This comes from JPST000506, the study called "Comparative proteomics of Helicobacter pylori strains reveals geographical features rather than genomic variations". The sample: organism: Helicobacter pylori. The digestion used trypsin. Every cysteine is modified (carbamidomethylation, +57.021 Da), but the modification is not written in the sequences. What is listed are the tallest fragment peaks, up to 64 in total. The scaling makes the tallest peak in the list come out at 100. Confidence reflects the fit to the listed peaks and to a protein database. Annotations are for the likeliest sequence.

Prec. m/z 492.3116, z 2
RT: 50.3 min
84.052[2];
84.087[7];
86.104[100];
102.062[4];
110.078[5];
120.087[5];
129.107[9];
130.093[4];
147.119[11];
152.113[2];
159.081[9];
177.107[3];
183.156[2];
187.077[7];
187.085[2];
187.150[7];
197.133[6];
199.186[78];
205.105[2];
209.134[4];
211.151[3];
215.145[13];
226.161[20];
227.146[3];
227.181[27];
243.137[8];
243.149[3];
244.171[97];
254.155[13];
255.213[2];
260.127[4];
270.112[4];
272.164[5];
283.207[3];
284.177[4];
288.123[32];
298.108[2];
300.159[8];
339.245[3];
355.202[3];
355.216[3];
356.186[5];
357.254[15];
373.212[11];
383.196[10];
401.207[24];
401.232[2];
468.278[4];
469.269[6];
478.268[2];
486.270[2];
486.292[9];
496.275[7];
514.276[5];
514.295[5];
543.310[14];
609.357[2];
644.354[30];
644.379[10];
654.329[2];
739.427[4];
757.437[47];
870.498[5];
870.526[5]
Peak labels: a2+ at 199.186 | y2-NH3+ at 227.146 | b2+ at 227.181 | internal-EL at 243.137 | y2+ at 244.171 | internal-TGE-H2O at 270.112 | y5++ at 272.164 | internal-TGE at 288.123 | internal-GEL at 300.159 | y3-H2O+ at 339.245 | y3+ at 357.254 | internal-LTGE at 401.207 | y4-H2O+ at 468.278 | y4-NH3+ at 469.269 | y4+ at 486.292 | y5+ at 543.310 | b6-H2O+ at 609.357 | y6+ at 644.354 | y7-H2O+ at 739.427 | y7+ at 757.437 | y8+ at 870.526
ID: LLLTGELPK
Match confidence: confident, 99%
Mods: none
Chemical formula: C46H82N10O13
Calculated monoisotopic mass: 982.6063 Da
Intensity explained: 56%
From protein: Citrate synthase (gltA, P56062)
Protein's organism: Helicobacter pylori
Residues the ladder does not order: P8-K9